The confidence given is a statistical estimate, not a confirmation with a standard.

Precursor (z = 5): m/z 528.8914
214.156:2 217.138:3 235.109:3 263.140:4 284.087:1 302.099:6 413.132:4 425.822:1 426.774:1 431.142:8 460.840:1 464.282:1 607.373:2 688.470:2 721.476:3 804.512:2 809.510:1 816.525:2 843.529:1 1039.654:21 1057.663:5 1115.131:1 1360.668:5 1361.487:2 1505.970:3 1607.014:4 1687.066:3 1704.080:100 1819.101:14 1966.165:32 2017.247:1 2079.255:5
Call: (+42.01)-SGDEMIFDPTMSKKKKKKKKPF, strong
Modified residues: acetylation on the N-terminus
Formula: C119H198N30O33S2
Intensity explained: 75%
Cleavages seen: 9 of 21
Protein: Eukaryotic translation initiation factor 2 subunit 2 (EIF2S2, P20042)
Location: 2-23
Peak assignments: y14 = 1704.080, y16 = 1966.165, y15 = 1819.101, b4 = 431.142, b3 = 302.099, y17 = 2079.255, y13 = 1607.014, y2 = 263.140, b4-H2O = 413.132, y12 = 1505.970, y14-NH3 = 1687.066, y14-H2O++ = 843.529, b3-H2O = 284.087

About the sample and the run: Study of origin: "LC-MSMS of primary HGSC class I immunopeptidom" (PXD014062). Organism of origin: Homo sapiens. Sample conditions: material: ovarian tumor tissue; clinical group: high-grade serous ovarian carcinoma; extract: MHC class I immunoprecipitated peptides (W6/32). No enzymatic digestion preceded the measurement of these peptides. The instrument in this experiment was Q Exactive HF.